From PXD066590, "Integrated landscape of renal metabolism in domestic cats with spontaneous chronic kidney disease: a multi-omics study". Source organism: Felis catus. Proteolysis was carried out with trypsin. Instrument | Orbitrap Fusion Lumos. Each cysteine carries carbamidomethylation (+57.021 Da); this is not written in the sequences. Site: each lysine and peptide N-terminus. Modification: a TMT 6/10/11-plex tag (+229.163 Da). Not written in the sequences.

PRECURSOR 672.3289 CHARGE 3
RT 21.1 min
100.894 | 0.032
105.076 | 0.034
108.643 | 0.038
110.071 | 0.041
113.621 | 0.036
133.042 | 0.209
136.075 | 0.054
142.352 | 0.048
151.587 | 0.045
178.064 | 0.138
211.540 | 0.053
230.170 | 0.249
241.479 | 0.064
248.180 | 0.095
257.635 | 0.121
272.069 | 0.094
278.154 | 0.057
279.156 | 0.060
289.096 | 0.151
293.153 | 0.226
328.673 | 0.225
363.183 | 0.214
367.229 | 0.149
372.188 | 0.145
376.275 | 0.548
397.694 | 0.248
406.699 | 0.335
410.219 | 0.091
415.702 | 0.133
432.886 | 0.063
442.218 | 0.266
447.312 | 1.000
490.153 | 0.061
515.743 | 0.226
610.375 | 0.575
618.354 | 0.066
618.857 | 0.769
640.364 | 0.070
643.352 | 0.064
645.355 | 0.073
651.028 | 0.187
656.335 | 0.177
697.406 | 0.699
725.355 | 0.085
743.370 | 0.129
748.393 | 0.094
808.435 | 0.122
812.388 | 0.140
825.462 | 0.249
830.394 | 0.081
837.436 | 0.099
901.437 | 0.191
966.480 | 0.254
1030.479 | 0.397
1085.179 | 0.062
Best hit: HM[+15.9949]AASSAECQSYAK
Est. probability: 0.99
Theoretical neutral mass: 2013.9654 Da
Error: -0.3 ppm
Residues the ladder does not order: none
Ions assigned: y(1)+ +K = 376.275 | y(2)+ +A = 447.312 | y(3)+ +Y = 610.375 | y(4)+ +S = 697.406 | y(5)+ +Q = 825.462 | b(1)+ +H = 367.229 | b(2)++ +M[+15.9949] = 257.635 | b(3)++ +A = 293.153 | b(4)+ +A = 656.335 | b(4)++ = 328.673 | b(5)+ +S = 743.370 | b(5)++ = 372.188 | b(6)+ +S = 830.394 | b(6)++ = 415.702 | b(7)+ +A = 901.437 | b(8)+ +E = 1030.479 | b(8)++ = 515.743 | y(5)-NH3+ = 808.435 | b(5)-H2O+ = 725.355 | b(5)-H2O++ = 363.183 | b(6)-H2O+ = 812.388 | b(6)-H2O++ = 406.699 | b(7)-CH4SO+ = 837.436 | b(7)-H2O++ = 442.218 | b(8)-CH4SO+ = 966.480 | int CQ = 289.096 | imm. H = 110.071 | imm. C(cam) = 133.042 | imm. Y = 136.075 | tag ion = 230.170